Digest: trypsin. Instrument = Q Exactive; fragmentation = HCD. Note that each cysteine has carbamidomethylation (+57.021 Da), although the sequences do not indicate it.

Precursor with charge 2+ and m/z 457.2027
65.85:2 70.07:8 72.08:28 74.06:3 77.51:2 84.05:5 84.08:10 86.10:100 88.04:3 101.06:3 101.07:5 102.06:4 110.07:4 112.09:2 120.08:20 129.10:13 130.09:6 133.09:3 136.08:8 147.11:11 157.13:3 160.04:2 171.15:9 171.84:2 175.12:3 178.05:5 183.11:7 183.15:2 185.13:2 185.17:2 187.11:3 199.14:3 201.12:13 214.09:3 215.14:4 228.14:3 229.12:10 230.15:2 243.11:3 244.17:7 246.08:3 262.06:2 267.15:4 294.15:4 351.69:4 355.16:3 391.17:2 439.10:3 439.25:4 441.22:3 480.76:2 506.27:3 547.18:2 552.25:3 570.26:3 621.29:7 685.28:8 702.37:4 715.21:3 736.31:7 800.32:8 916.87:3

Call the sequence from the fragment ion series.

The precursor, m/z 457.2027 with charge state 2+, has neutral mass 912.391 Da.

The y ladder begins at 19.018 (water plus a proton) and is read from the C-terminus:
y1 147.11: +128.09 = K
y2 294.15: +147.04 = M(+15.99)
y3 441.22: +147.07 = F
y4 570.26: +129.04 = E
y5 685.28: +115.02 = D
y6 800.32: +115.04 = D
Subtracting the last y ion from MH+: 113.08 = L/I

The assignment is LDDEFM[Oxidation]K, and calculation gives its mass as 912.390 Da. Note that the steps do not separate L from I.

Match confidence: 0.99
Peak labels: 84.05: imm(E-H2O), 84.08: imm(K-NH3), 86.10: imm(L/I), 88.04: imm(D), 102.06: imm(E), 120.08: imm(F), 129.10: y1-H2O, 130.09: y1-NH3, 147.11: y1, 201.12: a2, 229.12: b2, 230.15: y2-CH4SO, 294.15: y2, 441.22: y3, 552.25: y4-H2O, 570.26: y4, 621.29: y5-CH4SO, 685.28: y5, 736.31: y6-CH4SO, 800.32: y6